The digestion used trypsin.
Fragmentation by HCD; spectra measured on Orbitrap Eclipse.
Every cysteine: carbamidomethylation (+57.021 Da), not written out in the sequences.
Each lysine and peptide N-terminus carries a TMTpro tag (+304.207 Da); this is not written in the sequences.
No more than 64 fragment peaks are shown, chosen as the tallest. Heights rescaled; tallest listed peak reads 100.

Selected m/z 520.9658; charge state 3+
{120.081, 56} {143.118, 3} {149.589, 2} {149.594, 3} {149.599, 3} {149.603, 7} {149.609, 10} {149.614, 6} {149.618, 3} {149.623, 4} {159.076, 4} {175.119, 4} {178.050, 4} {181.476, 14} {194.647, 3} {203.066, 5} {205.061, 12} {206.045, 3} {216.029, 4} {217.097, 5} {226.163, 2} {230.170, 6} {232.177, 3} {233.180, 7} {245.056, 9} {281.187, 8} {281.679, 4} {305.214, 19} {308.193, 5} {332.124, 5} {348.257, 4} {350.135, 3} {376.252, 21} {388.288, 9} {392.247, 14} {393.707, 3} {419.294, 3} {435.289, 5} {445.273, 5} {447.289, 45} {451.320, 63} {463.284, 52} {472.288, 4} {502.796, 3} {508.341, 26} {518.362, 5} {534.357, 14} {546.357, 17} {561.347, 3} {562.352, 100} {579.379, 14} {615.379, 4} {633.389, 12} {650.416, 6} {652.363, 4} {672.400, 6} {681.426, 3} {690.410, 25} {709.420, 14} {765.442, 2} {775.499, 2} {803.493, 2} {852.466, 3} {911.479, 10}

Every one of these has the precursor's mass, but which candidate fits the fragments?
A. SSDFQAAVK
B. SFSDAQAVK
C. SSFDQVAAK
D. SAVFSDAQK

Answer: D
Number of matched b and y ions: 3 for A, 3 for B, 3 for C and 11 for D.

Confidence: firm
Explained peaks: immonium F (120.081); SD internal (203.066); y(1)^2 (226.163); y(2)-NH3^2 (281.679); intact tag (305.214); FSD-H2O internal (332.124); FSD internal (350.135); b(1) (392.247); a(2) (435.289); b(2)-H2O (445.273); y(1) (451.320); b(2) (463.284); a(3) (534.357); b(3) (562.352); y(2) (579.379); y(3)-NH3 (633.389); y(3) (650.416); a(4) (681.426); b(4) (709.420); y(4) (765.442); y(5) (852.466); b(6) (911.479)